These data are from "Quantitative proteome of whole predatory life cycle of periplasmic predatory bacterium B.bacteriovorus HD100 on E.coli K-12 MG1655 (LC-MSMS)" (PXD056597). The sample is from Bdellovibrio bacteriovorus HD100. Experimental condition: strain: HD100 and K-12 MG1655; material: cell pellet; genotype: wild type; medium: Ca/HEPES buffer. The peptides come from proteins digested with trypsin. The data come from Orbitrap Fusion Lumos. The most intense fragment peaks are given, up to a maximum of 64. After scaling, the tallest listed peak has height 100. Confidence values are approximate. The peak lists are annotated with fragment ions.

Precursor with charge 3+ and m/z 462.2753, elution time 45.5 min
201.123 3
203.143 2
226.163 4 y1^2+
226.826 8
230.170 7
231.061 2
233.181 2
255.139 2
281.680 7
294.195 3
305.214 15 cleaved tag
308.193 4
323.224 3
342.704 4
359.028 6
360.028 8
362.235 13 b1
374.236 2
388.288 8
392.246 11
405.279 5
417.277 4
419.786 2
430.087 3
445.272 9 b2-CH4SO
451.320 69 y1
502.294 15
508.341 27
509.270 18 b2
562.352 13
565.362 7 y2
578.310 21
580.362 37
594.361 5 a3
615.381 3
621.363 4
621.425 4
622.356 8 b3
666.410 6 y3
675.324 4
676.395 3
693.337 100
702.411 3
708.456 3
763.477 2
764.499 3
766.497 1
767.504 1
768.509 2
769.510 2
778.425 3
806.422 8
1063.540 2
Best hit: (+304.21)-GM(+15.99)LPTNK(+304.21)
Match probability: 0.99
Alternative assignments: nothing close
Mods: a TMTpro tag on the N-terminus, oxidation on M2 and a TMTpro tag on K7
Error: -0.0 ppm
Cleavages seen: 6 of 6
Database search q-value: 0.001
Order not shown by the fragments: none